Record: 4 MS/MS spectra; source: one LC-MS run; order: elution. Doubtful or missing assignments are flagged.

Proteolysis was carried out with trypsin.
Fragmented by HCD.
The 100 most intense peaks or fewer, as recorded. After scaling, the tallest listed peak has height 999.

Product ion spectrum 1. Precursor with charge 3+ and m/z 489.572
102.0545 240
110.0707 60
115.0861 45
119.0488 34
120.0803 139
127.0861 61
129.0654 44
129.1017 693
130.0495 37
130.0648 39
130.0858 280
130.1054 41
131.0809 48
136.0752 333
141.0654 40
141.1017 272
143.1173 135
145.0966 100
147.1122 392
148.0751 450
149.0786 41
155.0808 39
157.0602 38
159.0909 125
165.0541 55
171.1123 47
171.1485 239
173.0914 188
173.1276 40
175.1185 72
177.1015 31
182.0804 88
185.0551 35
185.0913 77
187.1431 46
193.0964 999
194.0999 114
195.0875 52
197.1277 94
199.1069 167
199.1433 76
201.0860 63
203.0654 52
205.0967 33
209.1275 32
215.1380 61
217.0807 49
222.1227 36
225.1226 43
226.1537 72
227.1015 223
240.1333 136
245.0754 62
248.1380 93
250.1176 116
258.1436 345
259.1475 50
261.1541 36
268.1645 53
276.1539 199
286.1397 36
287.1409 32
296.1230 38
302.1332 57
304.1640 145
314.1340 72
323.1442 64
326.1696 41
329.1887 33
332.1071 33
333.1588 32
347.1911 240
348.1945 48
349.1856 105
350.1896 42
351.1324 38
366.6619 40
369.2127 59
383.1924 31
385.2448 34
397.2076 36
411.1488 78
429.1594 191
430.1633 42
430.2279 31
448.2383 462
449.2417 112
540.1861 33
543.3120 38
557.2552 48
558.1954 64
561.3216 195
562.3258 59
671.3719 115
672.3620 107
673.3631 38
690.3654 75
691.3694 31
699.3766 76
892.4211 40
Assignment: [Carbamidomethyl]-YKPESDELTAEK, 75%
Measured neutral mass: 1465.694 Da
Identified fragments:
- 102.05: Imm-E
- 129.10: y1-H2O
- 130.09: y1-NH3
- 136.08: Imm-Y
- 147.11: y1
- 193.10: a1
- 194.10: a1 isotope
- 258.14: y2-H2O
- 259.15: y2-H2O isotope
- 276.15: y2
- 296.12: int(PES-H2O)
- 302.13: int(TAE)
- 314.13: int(PES)
- 323.14: b5-NH3++
- 332.11: int(ESD)
- 347.19: y3
- 348.19: y3 isotope
- 349.19: b2
- 350.19: b2 isotope
- 429.16: int(PESD)
- 430.16: int(PESD) isotope
- 430.23: y4-H2O
- 448.24: y4
- 449.24: y4 isotope
- 543.31: y5-H2O
- 561.32: y5
- 562.33: y5 isotope
- 690.37: y6
- 691.37: y6 isotope
- 892.42: y8

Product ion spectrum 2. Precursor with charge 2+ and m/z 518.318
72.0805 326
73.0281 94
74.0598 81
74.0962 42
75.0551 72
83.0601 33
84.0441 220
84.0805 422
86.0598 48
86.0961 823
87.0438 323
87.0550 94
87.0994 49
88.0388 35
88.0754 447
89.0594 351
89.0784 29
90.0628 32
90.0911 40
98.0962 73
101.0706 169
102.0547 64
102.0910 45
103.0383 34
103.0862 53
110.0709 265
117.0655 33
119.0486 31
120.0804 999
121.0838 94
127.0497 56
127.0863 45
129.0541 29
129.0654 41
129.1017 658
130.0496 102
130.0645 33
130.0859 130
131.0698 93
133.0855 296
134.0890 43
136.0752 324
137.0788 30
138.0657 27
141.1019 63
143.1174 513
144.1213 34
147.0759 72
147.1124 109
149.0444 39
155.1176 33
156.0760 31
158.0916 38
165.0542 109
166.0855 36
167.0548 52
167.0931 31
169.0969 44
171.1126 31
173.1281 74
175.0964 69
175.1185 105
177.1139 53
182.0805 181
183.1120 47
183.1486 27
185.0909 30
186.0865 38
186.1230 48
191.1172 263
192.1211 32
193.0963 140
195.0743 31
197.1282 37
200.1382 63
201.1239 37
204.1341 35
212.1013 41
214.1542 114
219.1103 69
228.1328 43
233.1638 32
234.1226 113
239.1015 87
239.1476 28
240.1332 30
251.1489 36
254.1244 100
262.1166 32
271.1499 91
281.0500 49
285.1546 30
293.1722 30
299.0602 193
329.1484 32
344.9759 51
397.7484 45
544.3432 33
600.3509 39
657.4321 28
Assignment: unknown
Measured neutral mass: 1034.621 Da

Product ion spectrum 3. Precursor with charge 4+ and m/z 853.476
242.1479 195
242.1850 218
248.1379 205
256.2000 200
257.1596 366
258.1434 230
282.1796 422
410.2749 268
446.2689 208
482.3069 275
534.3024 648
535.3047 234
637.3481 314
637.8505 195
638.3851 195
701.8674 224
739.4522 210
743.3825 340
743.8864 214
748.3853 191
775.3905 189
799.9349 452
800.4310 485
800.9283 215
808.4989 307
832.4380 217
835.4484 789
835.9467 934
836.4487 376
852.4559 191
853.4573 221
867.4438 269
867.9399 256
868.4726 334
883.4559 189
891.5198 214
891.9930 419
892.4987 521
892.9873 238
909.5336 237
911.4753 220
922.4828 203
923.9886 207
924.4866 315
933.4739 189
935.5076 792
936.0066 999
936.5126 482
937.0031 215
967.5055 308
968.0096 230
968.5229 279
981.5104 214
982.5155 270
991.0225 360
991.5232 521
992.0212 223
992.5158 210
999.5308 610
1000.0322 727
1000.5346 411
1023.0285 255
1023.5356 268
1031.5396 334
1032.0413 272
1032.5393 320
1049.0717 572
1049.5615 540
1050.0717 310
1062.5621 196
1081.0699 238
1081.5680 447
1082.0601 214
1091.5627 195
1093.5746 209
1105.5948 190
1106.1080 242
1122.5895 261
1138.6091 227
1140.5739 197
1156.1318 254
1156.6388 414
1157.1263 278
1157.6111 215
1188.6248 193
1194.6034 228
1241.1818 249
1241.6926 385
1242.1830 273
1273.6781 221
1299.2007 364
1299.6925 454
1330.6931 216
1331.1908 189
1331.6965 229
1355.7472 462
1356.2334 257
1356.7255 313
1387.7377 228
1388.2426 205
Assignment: QVPALKIDGITIVQSLAIM[Oxidation]EYLEETRPIPR via the M+1 peak, 85% / Q[Deamidated]VPALKIDGITIVQSLAIM[Oxidation]EYLEETRPIPR, 5%
Modified residues: oxidation on M19
Theoretical neutral mass: 3408.8691 Da
Measured neutral mass: 3409.875 Da (M+1 peak)
Identified fragments, assuming the first:
- 482.31: y4
- 637.35: y10++
- 637.85: y10++ isotope
- 701.87: y11++
- 739.45: y6
- 743.38: y12-CH4SO++
- 743.89: y12-CH4SO++ isotope
- 775.39: y12++
- 835.45: y14-CH4SO++
- 835.95: y14-CH4SO++ isotope
- 836.45: y14-CH4SO++ 2nd isotope
- 867.44: y14++
- 867.94: y14++ isotope
- 891.99: y15-CH4SO++
- 892.50: y15-CH4SO++ isotope
- 923.99: y15++
- 924.49: y15++ isotope
- 935.51: y16-CH4SO++
- 936.01: y16-CH4SO++ isotope
- 936.51: y16-CH4SO++ 2nd isotope
- 967.51: y16++
- 968.01: y16++ isotope
- 999.53: y17-CH4SO++
- 1000.03: y17-CH4SO++ isotope
- 1000.53: y17-CH4SO++ 2nd isotope
- 1023.03: y17-NH3++
- 1023.54: y17-NH3++ isotope
- 1031.54: y17++
- 1032.04: y17++ isotope
- 1032.54: y17++ 2nd isotope
- 1049.07: y18-CH4SO++
- 1081.07: y18++
- 1081.57: y18++ isotope
- 1082.06: y18++ 2nd isotope
- 1093.57: y9-NH3
- 1273.68: y10
- 1330.69: y23++
- 1331.19: y23++ isotope
- 1331.70: y23++ 2nd isotope

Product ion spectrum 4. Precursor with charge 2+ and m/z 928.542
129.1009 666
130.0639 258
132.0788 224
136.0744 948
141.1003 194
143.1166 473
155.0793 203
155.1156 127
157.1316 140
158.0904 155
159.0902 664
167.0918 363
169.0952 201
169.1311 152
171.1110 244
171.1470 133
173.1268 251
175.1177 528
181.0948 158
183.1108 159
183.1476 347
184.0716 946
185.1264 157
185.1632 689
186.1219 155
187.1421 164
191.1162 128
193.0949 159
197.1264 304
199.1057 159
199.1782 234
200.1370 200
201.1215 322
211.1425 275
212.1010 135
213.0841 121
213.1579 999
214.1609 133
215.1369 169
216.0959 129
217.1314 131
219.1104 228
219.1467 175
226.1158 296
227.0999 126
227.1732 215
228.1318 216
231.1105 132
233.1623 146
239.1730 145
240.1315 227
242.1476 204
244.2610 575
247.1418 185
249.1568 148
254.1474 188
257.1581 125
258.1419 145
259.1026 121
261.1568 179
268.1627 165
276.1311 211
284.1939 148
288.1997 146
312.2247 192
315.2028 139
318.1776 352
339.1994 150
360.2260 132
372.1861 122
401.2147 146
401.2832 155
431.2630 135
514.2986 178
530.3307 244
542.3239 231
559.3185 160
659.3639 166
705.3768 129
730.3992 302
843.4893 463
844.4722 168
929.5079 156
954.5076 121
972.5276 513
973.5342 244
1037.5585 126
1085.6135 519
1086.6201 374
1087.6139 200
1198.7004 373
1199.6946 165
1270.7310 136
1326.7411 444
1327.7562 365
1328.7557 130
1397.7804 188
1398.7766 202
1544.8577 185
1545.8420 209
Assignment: VLVFAGALLELAEELLR, 90%
Modified residues: none
Theoretical neutral mass: 1855.0819 Da
Measured neutral mass: 1855.069 Da
Cleavage: one end was not made by the enzyme
Identified fragments:
- 158.09: y1-NH3
- 175.12: y1
- 185.16: a2
- 213.16: b2
- 214.16: b2 isotope
- 242.15: int(GAL)
- 276.13: int(FAG)
- 288.20: y2
- 312.22: b3
- 318.18: int(VFA)
- 360.23: int(LVF)
- 401.28: y3
- 431.26: int(LVFA)
- 530.33: b5
- 659.36: y5
- 730.40: y6
- 843.49: y7
- 954.51: y8-H2O
- 972.53: y8
- 973.53: y8 isotope
- 1085.61: y9
- 1086.62: y9 isotope
- 1087.61: y9 2nd isotope
- 1198.70: y10
- 1199.69: y10 isotope
- 1326.74: b13
- 1397.78: y13
- 1398.78: y13 isotope
- 1544.86: y14